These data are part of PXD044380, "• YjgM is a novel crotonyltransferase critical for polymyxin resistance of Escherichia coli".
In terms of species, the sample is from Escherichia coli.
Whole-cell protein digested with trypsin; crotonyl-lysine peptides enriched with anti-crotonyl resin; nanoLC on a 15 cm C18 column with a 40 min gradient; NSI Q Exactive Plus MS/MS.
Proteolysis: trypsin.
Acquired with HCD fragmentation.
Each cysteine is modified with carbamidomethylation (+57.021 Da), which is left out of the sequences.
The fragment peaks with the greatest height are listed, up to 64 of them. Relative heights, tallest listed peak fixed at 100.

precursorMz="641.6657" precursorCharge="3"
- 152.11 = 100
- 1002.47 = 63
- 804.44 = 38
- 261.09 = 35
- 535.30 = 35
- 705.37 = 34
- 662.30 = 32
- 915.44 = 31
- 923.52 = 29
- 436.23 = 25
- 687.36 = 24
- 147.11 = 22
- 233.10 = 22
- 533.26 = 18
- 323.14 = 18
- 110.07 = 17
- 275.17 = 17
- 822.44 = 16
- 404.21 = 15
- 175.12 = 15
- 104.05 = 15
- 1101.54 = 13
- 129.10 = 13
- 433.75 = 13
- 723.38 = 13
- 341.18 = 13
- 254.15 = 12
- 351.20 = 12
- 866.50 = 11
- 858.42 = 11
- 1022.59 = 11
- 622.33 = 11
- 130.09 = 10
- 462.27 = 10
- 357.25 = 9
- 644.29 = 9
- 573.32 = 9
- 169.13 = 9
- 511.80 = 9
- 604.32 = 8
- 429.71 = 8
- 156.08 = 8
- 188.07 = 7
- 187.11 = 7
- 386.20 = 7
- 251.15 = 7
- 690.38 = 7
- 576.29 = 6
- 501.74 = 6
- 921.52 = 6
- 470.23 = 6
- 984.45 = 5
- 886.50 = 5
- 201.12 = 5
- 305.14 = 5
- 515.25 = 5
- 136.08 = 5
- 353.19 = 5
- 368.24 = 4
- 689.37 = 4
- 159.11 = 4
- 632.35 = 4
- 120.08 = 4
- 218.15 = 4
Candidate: NAHLVSTVVSGK[+68.0262]EEEGAK
Confidence: near certain, 99%
Not ruled out: none close
Elemental formula: C82H135N23O30
Calculated monoisotopic mass: 1921.9745 Da
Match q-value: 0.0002
Source protein: Protein YhgF (yhgF, P46837)
Neutral mass: 1921.975 Da
Order taken from the database: N1-H3
Fragment matches:
110.07 imm H
129.10 y1-H2O+
130.09 y1-NH3+
147.11 y1+
159.11 internal VS-CO
187.11 internal VS
201.12 y2-NH3+
218.15 y2+
251.15 internal HL
254.15 internal GK[+68.0262]
275.17 y3+
305.14 b3-H2O+
323.14 b3+
341.18 internal SGK[+68.0262]
353.19 b7-H2O++
386.20 y4-H2O+
404.21 y4+
429.71 y7++
436.23 b4+
501.74 y9++
515.25 y5-H2O+
533.26 y5+
535.30 b5+
604.32 b6-H2O+
622.33 b6+
644.29 y6-H2O+
662.30 y6+
687.36 b13-NH3++
705.37 b7-H2O+
723.38 b7+
804.44 b8-H2O+
822.44 b8+
858.42 y7+
915.44 y8+
921.52 b9+
1002.47 y9+
1101.54 y10+